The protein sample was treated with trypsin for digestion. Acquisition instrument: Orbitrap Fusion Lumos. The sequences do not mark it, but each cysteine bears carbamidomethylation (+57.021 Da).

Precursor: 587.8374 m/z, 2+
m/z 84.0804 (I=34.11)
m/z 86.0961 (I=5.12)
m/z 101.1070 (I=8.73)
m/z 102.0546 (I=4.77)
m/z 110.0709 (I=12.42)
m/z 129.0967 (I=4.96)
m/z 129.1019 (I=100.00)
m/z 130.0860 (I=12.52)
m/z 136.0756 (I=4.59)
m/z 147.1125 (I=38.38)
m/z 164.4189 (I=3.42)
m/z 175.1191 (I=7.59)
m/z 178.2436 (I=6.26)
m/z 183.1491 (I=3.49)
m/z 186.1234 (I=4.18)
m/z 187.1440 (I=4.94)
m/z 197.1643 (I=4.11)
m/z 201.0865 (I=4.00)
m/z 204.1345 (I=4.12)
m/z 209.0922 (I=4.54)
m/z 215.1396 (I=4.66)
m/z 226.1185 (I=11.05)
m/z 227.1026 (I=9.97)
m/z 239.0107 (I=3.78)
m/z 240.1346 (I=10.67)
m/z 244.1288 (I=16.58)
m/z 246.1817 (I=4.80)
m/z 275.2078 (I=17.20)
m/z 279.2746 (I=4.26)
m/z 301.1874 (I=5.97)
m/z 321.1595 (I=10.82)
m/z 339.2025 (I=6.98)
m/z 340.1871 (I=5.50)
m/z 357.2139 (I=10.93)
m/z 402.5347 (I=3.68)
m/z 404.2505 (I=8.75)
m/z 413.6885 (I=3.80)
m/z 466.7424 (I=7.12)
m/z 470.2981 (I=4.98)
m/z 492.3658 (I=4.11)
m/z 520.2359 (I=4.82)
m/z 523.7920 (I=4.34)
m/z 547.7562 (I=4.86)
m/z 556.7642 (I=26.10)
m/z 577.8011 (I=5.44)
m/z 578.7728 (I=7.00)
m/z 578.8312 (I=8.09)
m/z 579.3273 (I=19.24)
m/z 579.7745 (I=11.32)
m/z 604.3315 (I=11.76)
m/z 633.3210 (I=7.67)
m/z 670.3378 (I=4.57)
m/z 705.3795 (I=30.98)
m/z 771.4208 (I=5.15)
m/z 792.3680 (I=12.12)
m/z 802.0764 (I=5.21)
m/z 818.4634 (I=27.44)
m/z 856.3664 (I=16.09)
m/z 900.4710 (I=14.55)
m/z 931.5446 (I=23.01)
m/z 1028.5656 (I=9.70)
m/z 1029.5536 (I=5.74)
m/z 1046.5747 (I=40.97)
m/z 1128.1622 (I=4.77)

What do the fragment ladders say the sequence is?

Converting the precursor at m/z 587.8374 (2+) to neutral mass gives 1173.660 Da.

y series | from C-terminus | start H2O + H+ (19.018):
y1 147.1125: +128.0947 = K
y2 275.2078: +128.0953 = K
y3 404.2505: +129.0427 = E
y5 604.3315: +200.0810 = a gap consistent with A + E
y6 705.3795: +101.0480 = T
y7 818.4634: +113.0839 = L/I
y8 931.5446: +113.0812 = L/I
y9 1046.5747: +115.0301 = D
The last y ion falls 128.09 short of MH+, which corresponds to K

With a proton (1.007) as the starting point, the b ladder from the N-terminus reads:
b2 244.1288: +243.1215 = a gap consistent with D + K, or R + S
b3 357.2139: +113.0851 = L/I
b4 470.2981: +113.0842 = L/I
b? 771.4208: +301.1227 = a gap consistent with D + W
b? 900.4710: +129.0502 = E
b? 1028.5656: +128.0946 = K
From the end of the b ladder to the whole peptide (MH+, less water): 128.09 = K

So far the sequence reads KDLLT[200.0810 Da]EKK, with masses in place of the unread parts. I and L are not distinguished.

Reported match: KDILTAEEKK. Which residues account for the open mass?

200.0810 Da is AE, whose residues add up to 200.080.
Total: 1173.661 Da calculated, 1173.660 Da from the precursor.

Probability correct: 0.99
Labelled peaks: 129.1019 y1-H2O; 1046.5747 y9; 147.1125 y1; 84.0804 immonium K-NH3; 705.3795 y6; 818.4634 y7; 931.5446 y8; 579.3273 precursor-NH3++; 275.2078 y2; 244.1288 b2; 900.4710 b8; 130.0860 y1-NH3; 604.3315 y5; 226.1185 b2-H2O; 357.2139 b3; 227.1026 b2-NH3; 1028.5656 b9; 404.2505 y3; 101.1070 a1; 578.8312 precursor-H2O++; 339.2025 b3-H2O; 1029.5536 y9-NH3; 340.1871 b3-NH3; 771.4208 b7; 86.0961 immonium L/I; 470.2981 b4; 187.1440 internal-LT-CO; 102.0546 immonium E; 215.1396 internal-LT; 523.7920 y9++; 201.0865 internal-AE